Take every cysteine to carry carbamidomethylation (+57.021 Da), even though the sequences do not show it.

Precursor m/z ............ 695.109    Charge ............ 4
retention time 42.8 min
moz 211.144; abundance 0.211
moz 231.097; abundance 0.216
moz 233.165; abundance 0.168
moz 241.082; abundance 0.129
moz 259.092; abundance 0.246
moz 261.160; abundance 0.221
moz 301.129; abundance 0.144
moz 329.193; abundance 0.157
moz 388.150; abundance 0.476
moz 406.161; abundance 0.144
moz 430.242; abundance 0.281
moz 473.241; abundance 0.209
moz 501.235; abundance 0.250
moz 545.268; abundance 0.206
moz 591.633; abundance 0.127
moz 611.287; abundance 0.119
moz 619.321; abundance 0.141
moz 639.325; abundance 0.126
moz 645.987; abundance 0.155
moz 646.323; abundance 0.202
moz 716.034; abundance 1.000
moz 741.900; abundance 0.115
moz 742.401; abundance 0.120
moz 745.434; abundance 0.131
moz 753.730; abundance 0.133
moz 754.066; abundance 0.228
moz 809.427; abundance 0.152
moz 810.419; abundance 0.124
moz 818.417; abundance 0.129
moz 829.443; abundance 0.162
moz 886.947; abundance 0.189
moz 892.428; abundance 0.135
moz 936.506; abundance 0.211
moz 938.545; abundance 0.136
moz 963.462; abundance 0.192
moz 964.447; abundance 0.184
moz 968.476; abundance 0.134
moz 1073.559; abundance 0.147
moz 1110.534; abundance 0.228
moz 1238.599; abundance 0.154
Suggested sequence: EEFLIPIYHQVAVQFAD(-h2o)LHDTPGR
Estimated probability: 80%
Neutral mass: 2776.407 Da
Matched peaks:
IP internal	211.144
a2	231.097
FL-CO internal	233.165
b2-H2O	241.082
b2	259.092
FL internal	261.160
YH internal	301.129
y3	329.193
b3-H2O	388.150
b3	406.161
y4	430.242
b4-H2O	501.235
y5	545.268
y16 3+	591.633
y11-NH3 2+	611.287
PIYHQ internal	639.325
y17 3+	645.987
y17 3+ M+1	646.323
y19 3+	716.034
y20 3+	753.730
y20 3+ M+1	754.066
y15 2+	818.417
y16 2+	886.947
y8	892.428
y9	963.462
y17 2+	968.476
y10	1110.534
y11	1238.599

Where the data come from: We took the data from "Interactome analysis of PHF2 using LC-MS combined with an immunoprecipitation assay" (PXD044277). Sample from Homo sapiens. Sample details: strain: HepG2; material: cells; genotype: overexpression of Flag/SBP-tagged PHF2; extract: streptavidin affinity pull-down; treatment: bait: Flag/SBP-PHF2. Proteins were proteolysed with trypsin. Acquired on Q Exactive with HCD.